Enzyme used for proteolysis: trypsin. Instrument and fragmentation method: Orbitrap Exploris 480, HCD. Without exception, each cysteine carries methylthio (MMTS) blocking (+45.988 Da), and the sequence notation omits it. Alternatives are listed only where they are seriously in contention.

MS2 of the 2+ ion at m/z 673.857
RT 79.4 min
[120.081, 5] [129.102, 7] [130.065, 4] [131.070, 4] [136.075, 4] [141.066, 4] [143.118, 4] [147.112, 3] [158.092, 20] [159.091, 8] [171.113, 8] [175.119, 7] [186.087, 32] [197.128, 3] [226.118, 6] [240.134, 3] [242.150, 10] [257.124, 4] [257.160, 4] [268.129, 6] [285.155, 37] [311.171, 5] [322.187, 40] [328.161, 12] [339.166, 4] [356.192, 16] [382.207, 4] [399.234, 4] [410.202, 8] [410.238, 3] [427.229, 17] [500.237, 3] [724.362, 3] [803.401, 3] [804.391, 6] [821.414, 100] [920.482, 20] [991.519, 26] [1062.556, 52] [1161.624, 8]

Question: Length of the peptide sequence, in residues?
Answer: It contains 13 residues.

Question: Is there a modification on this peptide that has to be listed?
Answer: No, nothing to report.

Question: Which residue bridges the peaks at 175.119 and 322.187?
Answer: Observed 147.068, residue mass 147.068, matched to phenylalanine (F).

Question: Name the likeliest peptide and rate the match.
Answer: NAVAAVPSSLDFR
P(correct): 99%

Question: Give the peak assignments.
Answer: 120.081: immonium F, 143.118: internal-AV-28, 158.092: a2, 171.113: internal-AV, 175.119: y1, 186.087: b2, 197.128: internal-VP, 242.150: internal-AVA, 257.160: a3, 268.129: b3-17, 285.155: b3, 322.187: y2, 339.166: b4-17, 356.192: b4, 399.234: a5, 410.202: b5-17, 427.229: b5, 500.237: internal-PSSLD, 724.362: y6, 803.401: y7-18, 804.391: y7-17, 821.414: y7, 920.482: y8, 991.519: y9, 1062.556: y10, 1161.624: y11

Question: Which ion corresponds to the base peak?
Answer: The ion at m/z 821.414 is y7, corresponding to the last 7 residues (PSSLDFR), charge 1+.

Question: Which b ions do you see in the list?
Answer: b2, b3, b4 and b5.

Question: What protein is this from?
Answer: Suppressor of forked domain-containing protein (AXG93_2376s1050, A0A176VF68), residues 270 to 282.

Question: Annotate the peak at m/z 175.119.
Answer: m/z: 175.119 | Ion: y1 | Description: the last residue (R), charge 1+